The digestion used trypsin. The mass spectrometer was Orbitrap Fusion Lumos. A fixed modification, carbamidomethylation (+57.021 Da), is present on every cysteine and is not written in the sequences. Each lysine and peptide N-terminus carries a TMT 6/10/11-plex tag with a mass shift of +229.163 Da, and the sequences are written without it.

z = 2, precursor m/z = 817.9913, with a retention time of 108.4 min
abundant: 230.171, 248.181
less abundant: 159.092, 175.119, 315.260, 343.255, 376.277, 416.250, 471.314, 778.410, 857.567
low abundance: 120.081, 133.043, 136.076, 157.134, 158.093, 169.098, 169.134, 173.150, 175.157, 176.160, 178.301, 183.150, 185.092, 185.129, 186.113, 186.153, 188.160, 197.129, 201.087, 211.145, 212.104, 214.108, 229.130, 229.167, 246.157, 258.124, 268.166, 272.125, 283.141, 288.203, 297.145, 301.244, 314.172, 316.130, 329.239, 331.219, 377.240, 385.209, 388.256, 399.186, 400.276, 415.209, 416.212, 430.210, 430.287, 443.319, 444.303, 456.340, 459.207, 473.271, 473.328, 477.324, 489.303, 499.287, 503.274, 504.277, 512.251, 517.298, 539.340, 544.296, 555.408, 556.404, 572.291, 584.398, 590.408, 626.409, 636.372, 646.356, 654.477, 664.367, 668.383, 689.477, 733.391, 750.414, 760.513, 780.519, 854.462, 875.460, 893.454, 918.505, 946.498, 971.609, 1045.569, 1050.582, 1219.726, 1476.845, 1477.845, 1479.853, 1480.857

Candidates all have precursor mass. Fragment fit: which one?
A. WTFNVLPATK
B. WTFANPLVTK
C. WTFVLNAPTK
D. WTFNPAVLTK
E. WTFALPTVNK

Selected: D, WTFNPAVLTK. Series b and y, matched ions: 9 for A, 9 for B, 7 for C, 15 for D and 6 for E.

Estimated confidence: 99%
What each peak is:
230.171 tag ion
376.277 y(1)+
778.410 b(4)+
159.092 imm W
857.567 y(6)+
416.250 b(1)+
477.324 y(2)+
590.408 y(3)+
517.298 b(2)+
120.081 imm F
388.256 a(1)+
664.367 b(3)+
946.498 b(6)+
268.166 PAV internal
689.477 y(4)+
750.414 a(4)+
1045.569 b(7)+
636.372 a(3)+
489.303 a(2)+
499.287 b(2)-H2O+
875.460 b(5)+
760.513 y(5)+
971.609 y(7)+
918.505 a(6)+
283.141 NPA internal
430.210 FNPA internal
646.356 b(3)-H2O+
1219.726 y(9)+